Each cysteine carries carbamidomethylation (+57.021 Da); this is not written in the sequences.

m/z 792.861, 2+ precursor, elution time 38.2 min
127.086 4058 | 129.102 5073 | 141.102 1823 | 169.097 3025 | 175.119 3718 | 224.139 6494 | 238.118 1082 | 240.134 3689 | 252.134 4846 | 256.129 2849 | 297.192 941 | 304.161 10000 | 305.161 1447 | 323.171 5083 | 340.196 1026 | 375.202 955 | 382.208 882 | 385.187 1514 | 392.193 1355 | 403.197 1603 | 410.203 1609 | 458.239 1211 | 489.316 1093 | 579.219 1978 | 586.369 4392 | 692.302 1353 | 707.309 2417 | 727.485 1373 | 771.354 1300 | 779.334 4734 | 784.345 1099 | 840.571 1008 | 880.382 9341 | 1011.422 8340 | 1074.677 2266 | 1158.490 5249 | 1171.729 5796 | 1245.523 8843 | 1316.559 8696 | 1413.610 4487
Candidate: [+43.0058]-KPASFMTSICDER
Posterior probability: 99%
PTMs: carbamylation on the N-terminus
Formula: C65H105N19O23S2
Share of listed intensity explained: 68%
Backbone bonds with an ion: 11 of 12
Species: Homo sapiens
Neutral mass: 1583.707 Da
Stretches of unproven order: C10-D11
What each peak is:
- y(1), 175.119
- y(2), 304.161
- y(4), 579.219
- y(5), 692.302
- y(6), 779.334
- y(7), 880.382
- y(8), 1011.422
- y(9), 1158.490
- y(10), 1245.523
- y(11), 1316.559
- y(12), 1413.610
- y(12)^2+, 707.309
- b(3), 340.196
- b(2)-NH3, 252.134
- b(3)-NH3, 323.171
- b(4)-NH3, 410.203
- p-NH3^2+, 784.345
- PA-CO internal, 141.102
- PA internal, 169.097
- PAS-H2O internal, 238.118
- PAS internal, 256.129
- PASF internal, 403.197

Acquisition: Sample: Homo sapiens. Experimental condition: clinical group: histologically normal; time: fetal; material: testis; extract: basic reversed-phase peptide fractionation; method: basic reversed-phase fractionation, LTQ Orbitrap Elite; fraction: 02. Protease for the digest: trypsin. Fragmentation method: HCD.